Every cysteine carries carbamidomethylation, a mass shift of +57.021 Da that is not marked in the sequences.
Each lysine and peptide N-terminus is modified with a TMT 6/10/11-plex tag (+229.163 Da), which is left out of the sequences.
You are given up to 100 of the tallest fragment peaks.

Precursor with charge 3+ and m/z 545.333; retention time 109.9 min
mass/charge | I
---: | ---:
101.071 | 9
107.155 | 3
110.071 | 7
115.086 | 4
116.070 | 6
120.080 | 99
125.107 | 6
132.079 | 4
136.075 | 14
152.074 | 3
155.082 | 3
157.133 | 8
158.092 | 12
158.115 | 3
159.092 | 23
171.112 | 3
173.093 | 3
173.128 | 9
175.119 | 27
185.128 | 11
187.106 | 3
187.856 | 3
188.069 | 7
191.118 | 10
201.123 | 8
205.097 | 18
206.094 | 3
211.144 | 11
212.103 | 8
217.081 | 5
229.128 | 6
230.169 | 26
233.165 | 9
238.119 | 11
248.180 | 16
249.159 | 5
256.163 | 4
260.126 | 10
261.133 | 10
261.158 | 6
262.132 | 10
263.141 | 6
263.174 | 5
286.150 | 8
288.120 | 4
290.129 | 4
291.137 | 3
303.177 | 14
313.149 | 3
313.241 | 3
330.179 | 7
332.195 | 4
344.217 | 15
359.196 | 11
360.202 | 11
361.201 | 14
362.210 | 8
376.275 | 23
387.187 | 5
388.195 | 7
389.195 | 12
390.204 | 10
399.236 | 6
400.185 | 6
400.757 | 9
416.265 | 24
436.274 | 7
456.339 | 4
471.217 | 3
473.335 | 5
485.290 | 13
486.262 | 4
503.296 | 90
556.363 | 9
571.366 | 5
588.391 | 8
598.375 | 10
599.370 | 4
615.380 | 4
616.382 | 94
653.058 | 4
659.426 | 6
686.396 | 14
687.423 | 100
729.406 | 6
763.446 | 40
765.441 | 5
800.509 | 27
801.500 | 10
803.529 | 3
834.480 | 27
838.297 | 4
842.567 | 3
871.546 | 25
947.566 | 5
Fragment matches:
  175.119 y1
  303.177 y3
  763.446 y7
  834.480 y8
  947.566 y9
  416.265 b2
  503.296 b3
  616.382 b4
  687.423 b5
  800.509 b6
  871.546 b7
  158.092 y1-17
  229.128 y2-17
  286.150 y3-17
  399.236 y4-17
  486.262 y5-17
  485.290 b3-18
  598.375 b4-18
  588.391 a4
  659.426 a5
  157.133 int IA-28
  171.112 int LG
  173.128 int SI-28
  185.128 int IA
  187.106 int VS
  201.123 int SI
  233.165 int FL-28
  256.163 int ALA
  261.158 int FL
  332.195 int LAF
  120.080 immonium F
  230.169 intact tag
Leading candidate: SVSIALAFLSLGAR
Match confidence: confident, 99%
Formula: C72[13C]4H129N18[15N]O20 | Share of listed intensity explained: 61% | Cleavages seen: 8 of 13 | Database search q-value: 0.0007 | Residues whose order the peaks leave open: S1-V2, F8-L11, G12-A13

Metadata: The analysed material came from Bos taurus. The peptides result from digestion with trypsin. The instrument used was Q Exactive.